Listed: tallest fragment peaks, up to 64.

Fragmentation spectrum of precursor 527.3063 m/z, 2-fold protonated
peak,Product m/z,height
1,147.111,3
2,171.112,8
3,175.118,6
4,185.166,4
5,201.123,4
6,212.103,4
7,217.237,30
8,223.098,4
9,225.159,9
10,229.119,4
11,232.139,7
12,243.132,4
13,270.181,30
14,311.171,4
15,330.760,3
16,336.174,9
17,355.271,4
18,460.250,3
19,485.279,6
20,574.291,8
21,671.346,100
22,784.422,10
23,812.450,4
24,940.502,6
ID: LGVIPNVEGR [99%]
Modifications: none
Intensity explained: 74%
Backbone bonds with an ion: 8 of 9
Protein match: NADPH:adrenodoxin oxidoreductase, mitochondrial (FDXR, P22570)
Location: 377-386
Species: Homo sapiens
What each peak is: y6 (671.346), b3 (270.181), y7 (784.422), y6^2 (336.174), y5 (574.291), b2 (171.112), y2 (232.139), y1 (175.118), y9 (940.502), internal-PN (212.103), internal-VE-CO (201.123), internal-VE (229.119), internal-PNV (311.171), y4 (460.250)

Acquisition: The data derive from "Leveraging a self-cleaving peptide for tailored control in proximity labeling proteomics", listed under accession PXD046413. The material is from Homo sapiens. Recorded for this sample: material: cells; extract: streptavidin pull-down of biotinylated proteins. The proteins had been digested by trypsin. Data were collected on Q Exactive HF. Fragments with a clear isotope pattern were recalculated as singly charged ions.